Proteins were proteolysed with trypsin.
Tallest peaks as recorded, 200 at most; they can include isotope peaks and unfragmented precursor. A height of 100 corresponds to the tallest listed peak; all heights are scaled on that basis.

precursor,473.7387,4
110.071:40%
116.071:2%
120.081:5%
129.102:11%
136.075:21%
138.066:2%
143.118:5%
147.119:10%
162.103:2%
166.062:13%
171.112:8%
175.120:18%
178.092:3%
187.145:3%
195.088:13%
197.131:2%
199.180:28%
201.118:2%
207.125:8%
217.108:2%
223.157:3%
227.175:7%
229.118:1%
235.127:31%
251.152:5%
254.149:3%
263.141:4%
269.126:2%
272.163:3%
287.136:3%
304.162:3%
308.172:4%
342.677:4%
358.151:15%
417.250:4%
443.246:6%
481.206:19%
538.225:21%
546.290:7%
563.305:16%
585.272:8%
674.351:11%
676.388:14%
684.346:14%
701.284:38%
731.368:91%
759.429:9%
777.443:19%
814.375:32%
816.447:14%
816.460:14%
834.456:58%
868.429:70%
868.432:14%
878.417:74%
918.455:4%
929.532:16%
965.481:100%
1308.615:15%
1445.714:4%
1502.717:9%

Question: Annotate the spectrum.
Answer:
- 175.120: y1 +R
- 304.162: y2 +E
- 417.250: y3 +I
- 546.290: y4 +E
- 674.351: y5 +Q
- 731.368: y6 +G
- 868.429: y7 +H
- 965.481: y8 +P
- 1308.615: y11 +LDD
- 1502.717: y13 +GH
- 227.175: b2 +IL
- 287.136: y2-NH3
- 199.180: a2
- 195.088: GH internal
- 223.157: HL-CO internal
- 229.118: LD internal
- 251.152: HL internal
- 308.172: GHL internal
- 358.151: YGH internal
- 481.206: HLDD internal
- 110.071: Imm-H
- 136.075: Imm-Y

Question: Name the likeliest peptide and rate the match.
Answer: ILYGHLDDPHGQEIER
Estimated probability: 99%

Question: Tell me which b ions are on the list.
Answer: b2.

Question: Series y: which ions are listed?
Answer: y1, y2, y3, y4, y5, y6, y7, y8, y11 and y13.

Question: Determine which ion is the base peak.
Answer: The signal at m/z 965.481 is annotated y8: the last 8 residues (PHGQEIER), charge 1+.